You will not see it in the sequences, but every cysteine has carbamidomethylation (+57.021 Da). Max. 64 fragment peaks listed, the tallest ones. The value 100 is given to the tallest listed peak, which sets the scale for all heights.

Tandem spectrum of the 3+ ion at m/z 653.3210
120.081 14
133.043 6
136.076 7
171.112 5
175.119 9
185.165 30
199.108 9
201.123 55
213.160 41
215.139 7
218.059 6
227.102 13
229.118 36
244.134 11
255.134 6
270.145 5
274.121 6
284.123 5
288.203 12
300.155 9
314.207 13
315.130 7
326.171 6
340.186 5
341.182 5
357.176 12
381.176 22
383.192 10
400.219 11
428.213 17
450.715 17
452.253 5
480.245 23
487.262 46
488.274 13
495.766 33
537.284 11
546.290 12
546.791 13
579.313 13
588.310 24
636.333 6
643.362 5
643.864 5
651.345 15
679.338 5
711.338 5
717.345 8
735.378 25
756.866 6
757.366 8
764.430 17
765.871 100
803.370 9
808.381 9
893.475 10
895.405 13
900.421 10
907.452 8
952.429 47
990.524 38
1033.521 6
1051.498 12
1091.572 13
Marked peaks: {"y14(2+)": 765.871, "a2": 201.123, "y8": 952.429, "y4": 487.262, "b2": 229.118, "y6": 735.378, "y5": 588.310, "int. PPGEV": 480.245, "int. PPGE": 381.176, "b5": 428.213, "a8": 651.345, "F immonium": 120.081, "y7": 895.405, "int. PPGEVV": 579.313, "b4": 357.176, "y9": 1051.498, "y4(2+)": 244.134, "a5": 400.219, "int. PGEV": 383.192, "y1": 175.119, "b9": 808.381, "b3": 300.155, "int. TP": 199.108, "y13(2+)": 717.345, "y14-H2O(2+) 13C": 757.366, "b10": 907.452, "y14-H2O(2+)": 756.866, "int. GC": 218.059, "C(cam) immonium": 133.043, "int. TP-CO": 171.112, "b8": 679.338, "int. PGE": 284.123}
Likeliest peptide: DLAGAPPGEVVGCFTPQSR (99%)
Protein's organism: Homo sapiens
Neutral mass: 1956.941 Da
Stretches of unproven order: D1-L2, P7-G8, P16-S18

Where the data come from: The material is from Homo sapiens. Experimental condition: material: colorectal tissue, microdissected cells (FFPE); clinical group: adenoma. The digestion used trypsin. The fragments were produced by HCD.